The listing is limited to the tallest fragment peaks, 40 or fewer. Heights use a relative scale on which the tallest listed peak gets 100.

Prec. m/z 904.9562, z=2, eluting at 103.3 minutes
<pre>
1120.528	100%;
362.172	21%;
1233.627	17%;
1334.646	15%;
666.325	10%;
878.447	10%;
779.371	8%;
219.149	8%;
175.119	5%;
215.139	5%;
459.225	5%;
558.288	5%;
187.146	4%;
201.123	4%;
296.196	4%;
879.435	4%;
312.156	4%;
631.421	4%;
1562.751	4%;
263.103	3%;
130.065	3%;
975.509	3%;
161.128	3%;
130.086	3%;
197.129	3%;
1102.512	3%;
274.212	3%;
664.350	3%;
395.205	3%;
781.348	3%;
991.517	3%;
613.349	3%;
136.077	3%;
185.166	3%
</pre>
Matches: {"VFDLTLPLEDAAEGYR": "near certain"}
Modifications: none
Chemical formula: C82H125N19O27
Theoretical neutral mass: 1807.8992 Da
Mass error: -0.8 ppm
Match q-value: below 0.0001
Precursor neutral mass: 1807.898 Da
Peak labels: {"imm(Y)": 136.077, "y1": 175.119, "LT-28 internal": 187.146, "LT-18 internal": 197.129, "LT internal": 215.139, "a2": 219.149, "FD internal": 263.103, "b3": 362.172, "y3": 395.205, "b5-18": 558.288, "y6": 666.325, "y7": 781.348, "y10-18": 1102.512, "y10": 1120.528, "y11": 1233.627, "y12": 1334.646, "y14": 1562.751}

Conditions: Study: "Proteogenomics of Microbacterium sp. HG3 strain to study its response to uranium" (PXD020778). Biological source: Microbacterium sp. Protease used: trypsin. These spectra were measured on Q Exactive HF.